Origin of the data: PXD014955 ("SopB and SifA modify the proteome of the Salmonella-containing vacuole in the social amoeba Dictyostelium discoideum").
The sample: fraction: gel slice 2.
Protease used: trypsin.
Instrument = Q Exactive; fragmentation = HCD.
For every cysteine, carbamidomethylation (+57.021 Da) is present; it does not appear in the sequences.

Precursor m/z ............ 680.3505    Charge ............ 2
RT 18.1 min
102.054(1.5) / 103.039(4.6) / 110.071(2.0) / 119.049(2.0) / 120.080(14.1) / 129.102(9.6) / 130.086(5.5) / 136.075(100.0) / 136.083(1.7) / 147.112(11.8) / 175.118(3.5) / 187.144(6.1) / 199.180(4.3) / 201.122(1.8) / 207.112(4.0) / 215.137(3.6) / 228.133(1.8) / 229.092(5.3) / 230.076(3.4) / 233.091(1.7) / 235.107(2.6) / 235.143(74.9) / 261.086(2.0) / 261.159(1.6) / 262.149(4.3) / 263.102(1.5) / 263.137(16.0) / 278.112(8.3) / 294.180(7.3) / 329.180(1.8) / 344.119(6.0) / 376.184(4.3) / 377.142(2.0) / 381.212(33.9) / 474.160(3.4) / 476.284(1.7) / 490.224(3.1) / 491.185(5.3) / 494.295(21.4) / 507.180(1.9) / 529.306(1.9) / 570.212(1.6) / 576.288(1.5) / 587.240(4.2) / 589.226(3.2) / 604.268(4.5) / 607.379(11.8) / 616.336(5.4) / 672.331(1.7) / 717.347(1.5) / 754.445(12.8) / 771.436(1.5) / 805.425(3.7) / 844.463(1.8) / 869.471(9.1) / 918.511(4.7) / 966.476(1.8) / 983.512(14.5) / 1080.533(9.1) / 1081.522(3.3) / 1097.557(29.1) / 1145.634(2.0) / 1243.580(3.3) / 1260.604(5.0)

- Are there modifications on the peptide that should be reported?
  The answer is no.

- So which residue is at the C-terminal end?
  Lysine (K)

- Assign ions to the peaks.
  147.112 → y1
294.180 → y2
381.212 → y3
494.295 → y4
607.379 → y5
754.445 → y6
869.471 → y7
983.512 → y8
1097.557 → y9
263.137 → b2
129.102 → y1-H2O
130.086 → y1-NH3
476.284 → y4-H2O
1080.533 → y9-NH3
589.226 → b5-NH3
235.143 → a2
201.122 → internal LS
207.112 → internal SF-CO
229.092 → internal NN
230.076 → internal ND
235.107 → internal SF
261.159 → internal FL
263.102 → internal DF
278.112 → internal YN
344.119 → internal NND
376.184 → internal DFL
377.142 → internal NDF
490.224 → internal NDFL
491.185 → internal NNDF
507.180 → internal YNND
120.080 → Imm-F
136.075 → Imm-Y

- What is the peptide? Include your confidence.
  VYNNDFLLSFK (prob. 0.99)

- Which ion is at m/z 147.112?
  m/z: 147.112 | Ion: y1 | Description: the last residue (K), charge 1+

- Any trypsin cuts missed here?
  No missed cleavages.

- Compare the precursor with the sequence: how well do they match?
  Referenced to the computed m/z of 680.3508, the error is -0.4 ppm.

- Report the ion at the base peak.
  The identity of the m/z 136.075 peak is Imm-Y: the immonium ion of tyrosine.